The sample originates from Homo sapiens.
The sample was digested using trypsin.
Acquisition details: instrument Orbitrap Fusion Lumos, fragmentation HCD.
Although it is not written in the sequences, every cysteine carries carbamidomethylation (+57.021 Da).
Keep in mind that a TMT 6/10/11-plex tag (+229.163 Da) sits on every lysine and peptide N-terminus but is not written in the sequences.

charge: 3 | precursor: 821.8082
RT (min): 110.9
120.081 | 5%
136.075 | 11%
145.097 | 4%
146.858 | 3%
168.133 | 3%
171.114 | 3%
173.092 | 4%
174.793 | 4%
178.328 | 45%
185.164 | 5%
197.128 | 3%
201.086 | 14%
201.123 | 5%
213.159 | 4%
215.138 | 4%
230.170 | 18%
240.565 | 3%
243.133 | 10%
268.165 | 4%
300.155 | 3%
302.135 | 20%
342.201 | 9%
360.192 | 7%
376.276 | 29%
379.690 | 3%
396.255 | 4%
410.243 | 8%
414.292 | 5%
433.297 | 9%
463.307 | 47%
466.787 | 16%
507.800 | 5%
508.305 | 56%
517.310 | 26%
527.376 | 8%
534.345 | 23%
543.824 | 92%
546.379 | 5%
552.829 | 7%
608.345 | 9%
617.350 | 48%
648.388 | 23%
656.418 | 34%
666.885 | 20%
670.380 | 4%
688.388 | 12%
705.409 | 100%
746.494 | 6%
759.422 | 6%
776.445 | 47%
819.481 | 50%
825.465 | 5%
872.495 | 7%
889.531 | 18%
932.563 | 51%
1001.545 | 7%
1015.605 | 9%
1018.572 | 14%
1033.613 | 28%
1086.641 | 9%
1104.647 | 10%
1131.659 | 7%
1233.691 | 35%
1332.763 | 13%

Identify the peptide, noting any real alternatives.
AILEYLTAEVLELAGNASK
Assignment confidence: secure, 99%

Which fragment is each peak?
y1 = 376.276 | y2 = 463.307 | y3 = 534.345 | y4 = 648.388 | y5 = 705.409 | y6 = 776.445 | y7 = 889.531 | y8 = 1018.572 | y9 = 1131.659 | b2 = 414.292 | b3 = 527.376 | b4 = 656.418 | b5 = 819.481 | b6 = 932.563 | b7 = 1033.613 | b8 = 1104.647 | b9 = 1233.691 | b10 = 1332.763 | y5-NH3 = 688.388 | y6-NH3 = 759.422 | y8-NH3 = 1001.545 | b7-H2O = 1015.605 | b8-H2O = 1086.641 | int TA-CO = 145.097 | int TA = 173.092 | int VL-CO = 185.164 | int LT-H2O = 197.128 | int AE = 201.086 | int VL = 213.159 | int LT = 215.138 | int LE = 243.133 | int AEV = 300.155 | int TAE = 302.135 | int EVL = 342.201 | Imm-Y = 136.075 | whole tag = 230.170

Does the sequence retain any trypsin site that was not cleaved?
None.

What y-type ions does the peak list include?
y1, y2, y3, y4, y5, y6, y7, y8 and y9.

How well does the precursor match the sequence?
m/z calculated: 821.8085. Resulting error: -0.4 ppm.

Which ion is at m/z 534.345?
m/z: 534.345 | Ion: y3 | Description: the last 3 residues (ASK), charge 1+